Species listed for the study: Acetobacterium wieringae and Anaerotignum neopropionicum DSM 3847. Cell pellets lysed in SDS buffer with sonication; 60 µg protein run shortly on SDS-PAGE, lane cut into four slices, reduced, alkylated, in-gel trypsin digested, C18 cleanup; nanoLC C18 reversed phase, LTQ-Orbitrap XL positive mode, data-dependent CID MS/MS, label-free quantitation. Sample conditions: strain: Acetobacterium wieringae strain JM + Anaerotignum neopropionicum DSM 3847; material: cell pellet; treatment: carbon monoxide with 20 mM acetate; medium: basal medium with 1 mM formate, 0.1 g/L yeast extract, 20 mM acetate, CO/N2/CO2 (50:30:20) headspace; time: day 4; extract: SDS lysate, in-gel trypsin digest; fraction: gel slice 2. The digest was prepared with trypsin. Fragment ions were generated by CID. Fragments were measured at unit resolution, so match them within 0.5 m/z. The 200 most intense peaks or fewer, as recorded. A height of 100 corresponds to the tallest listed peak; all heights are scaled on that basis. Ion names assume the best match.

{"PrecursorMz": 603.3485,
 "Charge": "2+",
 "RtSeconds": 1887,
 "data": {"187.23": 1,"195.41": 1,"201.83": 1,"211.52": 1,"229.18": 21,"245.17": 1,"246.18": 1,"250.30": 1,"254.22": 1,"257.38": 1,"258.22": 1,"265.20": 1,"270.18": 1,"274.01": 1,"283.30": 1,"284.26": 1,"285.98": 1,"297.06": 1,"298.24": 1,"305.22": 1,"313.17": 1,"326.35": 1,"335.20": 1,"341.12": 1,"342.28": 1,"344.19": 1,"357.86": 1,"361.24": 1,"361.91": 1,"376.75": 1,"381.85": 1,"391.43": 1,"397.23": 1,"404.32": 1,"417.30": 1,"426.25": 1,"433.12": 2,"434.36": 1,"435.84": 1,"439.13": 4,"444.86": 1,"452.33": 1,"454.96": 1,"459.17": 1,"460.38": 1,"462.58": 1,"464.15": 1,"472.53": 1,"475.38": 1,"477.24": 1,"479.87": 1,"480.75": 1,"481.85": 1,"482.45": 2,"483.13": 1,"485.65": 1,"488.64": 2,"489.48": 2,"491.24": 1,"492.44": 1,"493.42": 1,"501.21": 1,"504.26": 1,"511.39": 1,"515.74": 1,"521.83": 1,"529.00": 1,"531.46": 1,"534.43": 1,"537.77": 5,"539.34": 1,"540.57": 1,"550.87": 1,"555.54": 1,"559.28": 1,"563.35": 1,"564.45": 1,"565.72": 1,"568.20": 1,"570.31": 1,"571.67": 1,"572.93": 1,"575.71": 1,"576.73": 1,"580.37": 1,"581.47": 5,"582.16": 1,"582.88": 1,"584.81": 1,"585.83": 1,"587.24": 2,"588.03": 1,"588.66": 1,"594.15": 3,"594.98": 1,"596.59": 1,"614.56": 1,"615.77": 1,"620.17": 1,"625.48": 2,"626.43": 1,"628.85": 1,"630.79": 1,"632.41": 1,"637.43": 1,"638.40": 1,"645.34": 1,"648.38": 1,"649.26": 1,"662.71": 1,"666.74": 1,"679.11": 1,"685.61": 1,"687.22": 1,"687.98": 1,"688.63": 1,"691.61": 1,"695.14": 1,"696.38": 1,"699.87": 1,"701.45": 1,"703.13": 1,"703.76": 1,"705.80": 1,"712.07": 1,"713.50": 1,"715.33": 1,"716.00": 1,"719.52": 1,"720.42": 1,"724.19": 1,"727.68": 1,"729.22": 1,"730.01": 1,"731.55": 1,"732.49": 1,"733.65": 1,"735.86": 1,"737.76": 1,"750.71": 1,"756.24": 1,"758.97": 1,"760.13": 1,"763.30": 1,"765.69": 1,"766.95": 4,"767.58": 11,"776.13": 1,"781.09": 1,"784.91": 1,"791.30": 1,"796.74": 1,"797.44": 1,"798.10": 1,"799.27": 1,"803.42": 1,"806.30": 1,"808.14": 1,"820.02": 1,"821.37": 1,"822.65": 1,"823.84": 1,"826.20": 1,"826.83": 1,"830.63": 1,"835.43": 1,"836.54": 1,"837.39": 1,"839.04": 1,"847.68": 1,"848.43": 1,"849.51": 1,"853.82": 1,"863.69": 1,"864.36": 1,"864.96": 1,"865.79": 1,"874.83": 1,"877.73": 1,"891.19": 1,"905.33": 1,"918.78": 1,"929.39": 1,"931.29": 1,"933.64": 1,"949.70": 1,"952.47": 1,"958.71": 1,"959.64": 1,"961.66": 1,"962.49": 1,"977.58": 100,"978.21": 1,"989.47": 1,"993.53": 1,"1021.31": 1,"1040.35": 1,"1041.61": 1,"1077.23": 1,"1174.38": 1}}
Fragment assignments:
229.18: y2 +PL
439.13: y4 +PL
581.47: b5
767.58: b7 +GE
433.12: b8 2+ +P
977.58: b9 +L
537.77: b10 2+ +P
Best match: RPEVVGEPLPL
Match probability: 99%
Modified residues: none
Formula: C55H92N14O16
Calculated monoisotopic mass: 1204.6816 Da
Error: +0.7 ppm
Explained intensity: 69%
Bonds covered: 5 of 10
Source protein: Acetate CoA-transferase YdiF (ydiF, A0A136WE04)
Taxon: Anaerotignum neopropionicum
Neutral mass: 1204.682 Da